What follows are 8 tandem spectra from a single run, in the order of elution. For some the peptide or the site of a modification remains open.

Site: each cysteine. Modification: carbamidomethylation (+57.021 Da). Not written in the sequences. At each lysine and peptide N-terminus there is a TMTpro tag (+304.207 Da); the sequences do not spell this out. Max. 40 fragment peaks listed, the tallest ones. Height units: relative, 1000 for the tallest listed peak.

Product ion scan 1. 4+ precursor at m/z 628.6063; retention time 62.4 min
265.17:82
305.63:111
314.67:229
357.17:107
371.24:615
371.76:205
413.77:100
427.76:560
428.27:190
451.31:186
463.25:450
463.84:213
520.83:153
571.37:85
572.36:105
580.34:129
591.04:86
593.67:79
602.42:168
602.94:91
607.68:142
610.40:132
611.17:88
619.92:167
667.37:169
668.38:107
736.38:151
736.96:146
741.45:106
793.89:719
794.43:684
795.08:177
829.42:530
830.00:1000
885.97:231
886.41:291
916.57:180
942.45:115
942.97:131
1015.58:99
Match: HSVILAN[+0.9840]GDTVHPVSVEK - 95%
Identified fragments: 265.17: b2++ | 314.67: b3++ | 371.24: b4++ | 427.76: b5++ | 451.31: y1 | 463.25: b6++ | 520.83: b7++ | 580.34: y2 | 610.40: b3-H2O | 736.38: y11++ | 741.45: b4 | 793.89: y12++ | 829.42: y13++ | 886.41: y14++ | 942.97: y15++

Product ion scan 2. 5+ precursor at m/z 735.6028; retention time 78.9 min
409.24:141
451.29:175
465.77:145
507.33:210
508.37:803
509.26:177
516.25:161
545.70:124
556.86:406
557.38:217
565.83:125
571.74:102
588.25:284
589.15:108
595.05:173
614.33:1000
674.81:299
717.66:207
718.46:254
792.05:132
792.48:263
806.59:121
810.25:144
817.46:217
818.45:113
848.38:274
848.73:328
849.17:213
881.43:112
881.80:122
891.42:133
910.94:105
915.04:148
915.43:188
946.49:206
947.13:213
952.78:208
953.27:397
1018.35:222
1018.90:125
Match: VENAVITVDYNGAGLAGDKSPDAGELGK selected as M+1 - 90%
Identified fragments: 451.29: y1 | 508.37: y2 | 509.26: y2 iso1 | 718.46: b4 | 817.46: b5 | 818.45: b5 iso1 | 848.73: y20+++ | 910.94: b15++ | 915.43: y22+++ | 946.49: b16++ | 953.27: y23+++

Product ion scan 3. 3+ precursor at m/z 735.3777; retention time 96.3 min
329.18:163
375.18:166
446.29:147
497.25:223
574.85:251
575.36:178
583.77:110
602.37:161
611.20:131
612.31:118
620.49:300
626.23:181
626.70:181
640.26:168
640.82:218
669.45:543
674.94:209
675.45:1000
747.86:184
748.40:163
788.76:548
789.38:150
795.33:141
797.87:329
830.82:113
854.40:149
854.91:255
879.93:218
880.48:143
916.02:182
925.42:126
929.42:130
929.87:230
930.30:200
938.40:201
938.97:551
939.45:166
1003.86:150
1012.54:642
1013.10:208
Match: AIEQDFSAINTVNPAFY - 90%
Identified fragments: 329.18: y2 | 497.25: y4 | 574.85: b8-H2O++ | 583.77: b8++ | 611.20: y5 | 640.82: b9++ | 747.86: b11++ | 788.76: b12-H2O++ | 797.87: b12++ | 854.91: b13++ | 925.42: y8 | 938.97: b15++

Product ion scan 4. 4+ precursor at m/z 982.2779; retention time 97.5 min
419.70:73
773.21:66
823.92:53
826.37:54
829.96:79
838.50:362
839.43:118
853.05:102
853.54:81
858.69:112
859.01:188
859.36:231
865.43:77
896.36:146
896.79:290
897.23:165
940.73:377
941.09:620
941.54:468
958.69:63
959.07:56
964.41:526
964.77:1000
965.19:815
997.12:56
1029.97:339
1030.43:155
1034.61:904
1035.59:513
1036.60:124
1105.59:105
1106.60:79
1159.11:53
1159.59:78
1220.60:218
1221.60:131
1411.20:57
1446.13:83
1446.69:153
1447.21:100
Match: TVLDAALLHEVIAGHDELDSTSIDAPVPPVVEAAR selected as M+1 - 90%
Identified fragments: 419.70: y8++ | 773.21: b19+++ | 826.37: b13++ | 838.50: y8 | 839.43: y8 iso1 | 853.54: y25+++ or y17-H2O++ | 859.01: b22-H2O+++ | 896.79: y26+++ or b23-H2O+++ | 941.09: b24+++ | 964.77: b25+++ | 997.12: b26+++ | 1029.97: b27+++ | 1034.61: y10 | 1035.59: y10 iso1 | 1105.59: y11 | 1106.60: y11 iso1 | 1159.59: b19++ | 1220.60: y12 | 1221.60: y12 iso1 | 1411.20: b24++ | 1446.69: b25++

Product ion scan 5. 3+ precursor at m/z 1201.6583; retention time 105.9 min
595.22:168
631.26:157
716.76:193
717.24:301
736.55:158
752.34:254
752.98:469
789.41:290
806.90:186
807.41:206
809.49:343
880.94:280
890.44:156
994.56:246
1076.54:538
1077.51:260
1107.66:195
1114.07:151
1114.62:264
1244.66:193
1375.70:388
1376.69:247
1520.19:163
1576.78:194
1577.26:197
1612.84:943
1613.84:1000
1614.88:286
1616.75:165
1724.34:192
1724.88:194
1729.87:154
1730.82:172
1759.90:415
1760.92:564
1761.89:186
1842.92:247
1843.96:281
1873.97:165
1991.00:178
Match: NLEQTGEIADGALLIFPAAEHLEETALK selected as M+1 - 99%
Identified fragments: 736.55: y4 | 752.34: b12++ | 789.41: b4 | 807.41: y12++ | 880.94: y13++ | 890.44: b5 | 994.56: y6 | 1076.54: b7 | 1077.51: b7 iso1 | 1107.66: y7 | 1114.62: y18++ | 1244.66: y8 | 1375.70: b10 | 1376.69: b10 iso1 | 1520.19: b26++ | 1576.78: b27++ | 1612.84: y12 | 1613.84: y12 iso1 | 1616.75: b13 | 1729.87: b14 | 1730.82: b14 iso1 | 1759.90: y13 | 1842.92: b15 | 1843.96: b15 iso1

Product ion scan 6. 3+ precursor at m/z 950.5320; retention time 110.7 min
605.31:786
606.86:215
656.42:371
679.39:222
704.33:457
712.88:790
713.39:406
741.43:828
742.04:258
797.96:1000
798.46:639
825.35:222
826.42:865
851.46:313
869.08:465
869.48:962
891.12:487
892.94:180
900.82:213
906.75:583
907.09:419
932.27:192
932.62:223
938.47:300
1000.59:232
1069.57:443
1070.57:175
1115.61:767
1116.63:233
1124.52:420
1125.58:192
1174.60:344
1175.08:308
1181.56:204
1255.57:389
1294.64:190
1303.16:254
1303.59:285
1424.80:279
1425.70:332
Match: LVQIELDPVIGLGEPDQQVQELL - 60% / none of these - 40%
Identified fragments: 606.86: b8++ | 741.43: b11++ | 797.96: b12++ | 826.42: b13++ | 869.48: b5-H2O | 891.12: b14++ | 1000.59: b6 | 1069.57: y9 | 1070.57: y9 iso1 | 1115.61: b7 | 1116.63: b7 iso1 | 1174.60: b19++ | 1181.56: y10-NH3 | 1255.57: y11 | 1303.59: b21++ | 1424.80: b10 | 1425.70: y13

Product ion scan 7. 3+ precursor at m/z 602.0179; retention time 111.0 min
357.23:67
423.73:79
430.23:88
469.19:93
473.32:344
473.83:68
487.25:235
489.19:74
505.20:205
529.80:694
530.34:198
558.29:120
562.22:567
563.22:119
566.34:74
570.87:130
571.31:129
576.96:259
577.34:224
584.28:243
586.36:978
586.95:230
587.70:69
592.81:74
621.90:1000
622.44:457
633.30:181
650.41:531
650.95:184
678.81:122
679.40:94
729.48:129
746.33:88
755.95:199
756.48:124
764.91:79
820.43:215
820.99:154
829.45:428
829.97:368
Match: TVDLLVLLAGGTAEAG - 90%
Identified fragments: 423.73: b5++ | 487.25: b2-H2O or y6-H2O | 505.20: y6 | 562.22: y7 | 563.22: y7 iso1 | 586.36: b8++ | 621.90: b9++ | 633.30: y8 | 650.41: b10++ | 678.81: b11++ | 729.48: b12++ | 746.33: y9 | 755.95: b13-H2O++ | 764.91: b13++ | 820.43: b14-H2O++ | 829.45: b14++

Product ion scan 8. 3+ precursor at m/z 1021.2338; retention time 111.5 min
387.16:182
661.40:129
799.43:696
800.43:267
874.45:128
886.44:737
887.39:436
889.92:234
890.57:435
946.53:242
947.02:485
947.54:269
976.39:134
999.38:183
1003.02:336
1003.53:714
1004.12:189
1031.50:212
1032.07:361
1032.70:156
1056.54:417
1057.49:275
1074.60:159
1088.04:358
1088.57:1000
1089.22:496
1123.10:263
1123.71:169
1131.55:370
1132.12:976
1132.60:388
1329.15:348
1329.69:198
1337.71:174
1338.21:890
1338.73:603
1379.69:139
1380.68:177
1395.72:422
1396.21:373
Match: AALVHEVVVEQVAELLGLSPESVDPR selected as M+1 - 80% / AALVHEVVVEQ[+0.9840]VAELLGLSPESVDPR - 10%
Identified fragments for the first candidate: 387.16: y3 | 799.43: y7 | 800.43: y7 iso1 | 886.44: y8 | 887.39: y8 iso1 | 889.92: b14++ | 947.02: b15++ | 999.38: y9 | 1003.53: b16++ | 1032.07: b17++ | 1056.54: y10 | 1057.49: y10 iso1 | 1088.57: b18++ | 1123.10: b19-H2O++ or b19-NH3++ | 1123.71: b8 | 1132.12: b19++ | 1338.21: b23++ | 1395.72: b24++

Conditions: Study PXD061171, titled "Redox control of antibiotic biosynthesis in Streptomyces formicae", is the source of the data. Source species: Streptomyces formicae. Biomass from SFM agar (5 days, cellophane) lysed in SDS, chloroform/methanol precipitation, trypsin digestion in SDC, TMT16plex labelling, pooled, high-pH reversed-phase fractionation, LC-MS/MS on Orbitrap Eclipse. Digestion was done with trypsin. Mass spectrometer: Orbitrap Eclipse. Fragmentation method: CID. Fragment masses are of low resolution, good to about 0.5 m/z.